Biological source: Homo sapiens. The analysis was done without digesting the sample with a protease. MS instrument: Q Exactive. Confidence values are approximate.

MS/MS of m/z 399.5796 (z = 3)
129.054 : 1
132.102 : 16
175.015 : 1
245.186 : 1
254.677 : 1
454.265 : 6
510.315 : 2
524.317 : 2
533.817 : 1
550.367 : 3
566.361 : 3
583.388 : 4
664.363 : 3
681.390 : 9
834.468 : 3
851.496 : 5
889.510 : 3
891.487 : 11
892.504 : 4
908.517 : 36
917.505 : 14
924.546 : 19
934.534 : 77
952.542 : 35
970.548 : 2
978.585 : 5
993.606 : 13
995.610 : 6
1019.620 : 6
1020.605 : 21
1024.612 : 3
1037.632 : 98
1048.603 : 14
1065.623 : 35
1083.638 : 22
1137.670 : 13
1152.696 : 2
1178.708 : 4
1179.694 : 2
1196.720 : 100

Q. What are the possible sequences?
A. RPRRDIGTIL - very high, 99%

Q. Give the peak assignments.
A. p = 1196.720, a9 = 1037.632, b8-H2O = 934.534, b9 = 1065.623, b8 = 952.542, a8 = 924.546, y1 = 132.102, b9-NH3 = 1048.603, b5 = 681.390, b7 = 851.496, b4 = 566.361, b7-NH3 = 834.468, b5-NH3 = 664.363, b9-H2O++ = 524.317, y2 = 245.186

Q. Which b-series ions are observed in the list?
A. b4, b5, b7, b8 and b9.

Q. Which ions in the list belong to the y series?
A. y1 and y2.